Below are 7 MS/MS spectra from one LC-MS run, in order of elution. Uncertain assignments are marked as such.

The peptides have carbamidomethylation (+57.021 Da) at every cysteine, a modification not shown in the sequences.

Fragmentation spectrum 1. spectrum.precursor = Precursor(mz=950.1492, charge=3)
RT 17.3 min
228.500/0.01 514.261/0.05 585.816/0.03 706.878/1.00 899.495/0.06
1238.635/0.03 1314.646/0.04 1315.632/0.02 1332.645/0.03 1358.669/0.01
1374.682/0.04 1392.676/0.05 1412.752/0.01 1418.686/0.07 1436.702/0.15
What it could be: {"AALSRIADGSHPHVKM(+15.99)GSGDHVIFSSR": "60%", "something unlisted": "40%"}
Assignments: 706.878 -> b14(2+), 1412.752 -> b14, 1418.686 -> y13-H2O, 1436.702 -> y13

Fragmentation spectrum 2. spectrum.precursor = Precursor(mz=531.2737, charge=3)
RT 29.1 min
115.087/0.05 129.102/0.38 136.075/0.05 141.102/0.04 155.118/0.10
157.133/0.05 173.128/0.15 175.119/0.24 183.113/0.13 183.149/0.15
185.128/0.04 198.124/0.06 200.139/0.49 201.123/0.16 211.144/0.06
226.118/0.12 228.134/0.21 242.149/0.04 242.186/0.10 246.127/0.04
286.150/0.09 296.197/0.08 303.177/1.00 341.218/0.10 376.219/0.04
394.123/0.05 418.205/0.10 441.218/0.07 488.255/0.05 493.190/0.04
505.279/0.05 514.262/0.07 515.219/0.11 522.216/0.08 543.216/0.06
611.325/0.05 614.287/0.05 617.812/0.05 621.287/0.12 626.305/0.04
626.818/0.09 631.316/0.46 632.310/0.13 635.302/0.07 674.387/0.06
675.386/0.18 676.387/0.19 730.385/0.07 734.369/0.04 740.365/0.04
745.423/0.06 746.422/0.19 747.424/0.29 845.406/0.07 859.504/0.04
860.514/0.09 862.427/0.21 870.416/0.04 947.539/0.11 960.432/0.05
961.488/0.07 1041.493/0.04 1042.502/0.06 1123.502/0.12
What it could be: {"NLLKYDDVVNDQR": "99%"}
Modifications: none | Elemental formula: C68H110N20O24 | Monoisotopic mass: 1590.8002 Da | Bonds covered: 10 of 12 | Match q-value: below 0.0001 | Source protein: Protein translocase subunit SecA (secA, B8H392) | Protein positions: 656-668
Assignments: 136.075 -> imm Y, 175.119 -> y1, 200.139 -> a2, 228.134 -> b2, 242.186 -> internal LK, 286.150 -> y2-NH3, 303.177 -> y2, 341.218 -> b3, 394.123 -> internal YDD, 418.205 -> y3, 493.190 -> internal YDDV, 515.219 -> y4-NH3, 522.216 -> internal KYDD, 614.287 -> y5-NH3, 626.305 -> y10(2+), 631.316 -> y5, 730.385 -> y6, 845.406 -> y7, 862.427 -> b7, 960.432 -> y8, 1123.502 -> y9

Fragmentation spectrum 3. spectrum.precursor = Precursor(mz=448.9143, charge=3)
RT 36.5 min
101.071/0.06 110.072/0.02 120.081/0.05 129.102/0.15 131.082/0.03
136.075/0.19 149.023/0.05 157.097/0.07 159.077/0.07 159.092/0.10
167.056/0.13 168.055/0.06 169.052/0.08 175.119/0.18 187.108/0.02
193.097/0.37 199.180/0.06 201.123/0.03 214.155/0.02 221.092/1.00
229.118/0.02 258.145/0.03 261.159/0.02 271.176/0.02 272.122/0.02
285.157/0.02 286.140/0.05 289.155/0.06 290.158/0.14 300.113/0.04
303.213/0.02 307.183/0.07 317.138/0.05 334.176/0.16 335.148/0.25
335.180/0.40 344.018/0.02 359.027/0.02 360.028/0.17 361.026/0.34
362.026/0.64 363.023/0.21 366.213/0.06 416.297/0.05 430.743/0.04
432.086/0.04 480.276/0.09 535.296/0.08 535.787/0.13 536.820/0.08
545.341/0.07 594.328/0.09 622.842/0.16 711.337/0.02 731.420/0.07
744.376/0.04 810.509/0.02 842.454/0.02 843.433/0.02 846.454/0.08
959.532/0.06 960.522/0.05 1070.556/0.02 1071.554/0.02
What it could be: {"TGVQLDWEIKR": "99%"}
Modifications: none | Elemental formula: C60H97N17O18 | Monoisotopic mass: 1343.7197 Da | Bonds covered: 9 of 10 | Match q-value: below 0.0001 | Source protein: UDP-N-acetylenolpyruvoylglucosamine reductase (murB, B8H085) | Protein positions: 286-296
Assignments: 101.071 -> imm Q, 131.082 -> a2, 159.077 -> b2, 159.092 -> imm W, 175.119 -> y1, 258.145 -> b3, 303.213 -> y2, 366.213 -> y5(2+), 416.297 -> y3, 535.296 -> y8-H2O(2+), 535.787 -> y8-NH3(2+), 545.341 -> y4, 731.420 -> y5, 846.454 -> y6, 959.532 -> y7, 1070.556 -> y8-NH3, 1071.554 -> y8-NH3 iso1

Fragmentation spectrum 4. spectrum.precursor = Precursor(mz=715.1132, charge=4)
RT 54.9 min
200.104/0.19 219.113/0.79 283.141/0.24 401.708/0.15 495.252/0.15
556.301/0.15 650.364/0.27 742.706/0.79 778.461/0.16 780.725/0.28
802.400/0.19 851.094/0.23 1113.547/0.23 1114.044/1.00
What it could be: {"AFAQTLPLNDRQDFEFADKGFLGTR": "60%", "something unlisted": "40%"}
Assignments: 200.104 -> internal AQ, 219.113 -> b2, 556.301 -> y10(2+), 650.364 -> y6, 742.706 -> y19(3+), 778.461 -> y7, 1113.547 -> y19(2+)

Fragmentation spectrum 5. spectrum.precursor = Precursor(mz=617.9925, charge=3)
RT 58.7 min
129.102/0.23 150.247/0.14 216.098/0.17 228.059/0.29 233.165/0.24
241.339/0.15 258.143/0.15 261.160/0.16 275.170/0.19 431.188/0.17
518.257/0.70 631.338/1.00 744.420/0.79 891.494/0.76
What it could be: {"AGANFVNSSLFLINEQK": "90%"}
Modifications: none | Elemental formula: C83H130N22O26 | Monoisotopic mass: 1850.9527 Da | Bonds covered: 5 of 16 | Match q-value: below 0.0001 | Source protein: Zinc metalloprotease (CCNA_02914, A0A0H3CAA6) | Protein positions: 177-193
Assignments: 129.102 -> y1-H2O, 233.165 -> internal LF-CO, 258.143 -> y2-NH3, 261.160 -> internal LF, 275.170 -> y2, 518.257 -> y4, 631.338 -> y5, 744.420 -> y6, 891.494 -> y7

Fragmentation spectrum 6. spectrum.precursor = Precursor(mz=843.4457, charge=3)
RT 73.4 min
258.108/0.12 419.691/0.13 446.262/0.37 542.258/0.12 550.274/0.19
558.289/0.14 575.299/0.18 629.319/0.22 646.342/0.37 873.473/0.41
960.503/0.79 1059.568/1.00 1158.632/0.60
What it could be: {"SKEAAAAAAAQEASLVVSNLAEGLEK": "90%"}
Modifications: none | Elemental formula: C107H182N30O40 | Monoisotopic mass: 2527.3130 Da | Bonds covered: 10 of 25 | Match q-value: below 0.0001 | Source protein: Chemoreceptor McpA (mcpA, Q00986) | Protein positions: 287-312
Assignments: 258.108 -> internal QE, 446.262 -> y4, 550.274 -> b12(2+), 558.289 -> b6, 575.299 -> y5, 629.319 -> b7, 646.342 -> y6, 873.473 -> y8, 960.503 -> y9, 1059.568 -> y10, 1158.632 -> y11

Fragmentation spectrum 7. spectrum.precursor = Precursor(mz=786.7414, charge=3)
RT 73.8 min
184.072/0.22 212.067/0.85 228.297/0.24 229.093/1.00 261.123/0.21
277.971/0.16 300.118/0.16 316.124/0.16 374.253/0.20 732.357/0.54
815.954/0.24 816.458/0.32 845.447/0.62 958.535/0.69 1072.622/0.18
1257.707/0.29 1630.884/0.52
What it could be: {"NNSPDSLPYLWLLLDQDAKR": "90%"}
Modifications: none | Elemental formula: C106H164N28O33 | Monoisotopic mass: 2357.2016 Da | Bonds covered: 8 of 19 | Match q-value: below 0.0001 | Source protein: Membrane alanine aminopeptidase (CCNA_01202, A0A0H3C5Y0) | Protein positions: 96-115
Assignments: 212.067 -> b2-NH3, 229.093 -> b2, 261.123 -> internal PY, 300.118 -> internal SPD, 316.124 -> b3, 374.253 -> y3, 732.357 -> y6, 815.954 -> y13(2+), 816.458 -> y13(2+) iso1, 845.447 -> y7, 958.535 -> y8, 1257.707 -> y10, 1630.884 -> y13

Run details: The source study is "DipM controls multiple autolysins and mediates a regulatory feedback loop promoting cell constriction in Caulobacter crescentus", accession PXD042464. This one is from Caulobacter vibrioides. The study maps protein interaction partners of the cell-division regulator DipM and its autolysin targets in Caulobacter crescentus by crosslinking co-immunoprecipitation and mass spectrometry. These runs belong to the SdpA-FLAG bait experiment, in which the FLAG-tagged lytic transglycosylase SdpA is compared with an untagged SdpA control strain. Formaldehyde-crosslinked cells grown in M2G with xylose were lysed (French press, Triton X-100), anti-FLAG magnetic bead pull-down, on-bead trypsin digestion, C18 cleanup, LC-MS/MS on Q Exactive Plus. The sample: strain: NA1000 derivative; material: cells; extract: anti-FLAG co-immunoprecipitation after formaldehyde crosslinking. Proteolysis was carried out with trypsin. Instrument and fragmentation method: Q Exactive Plus, HCD.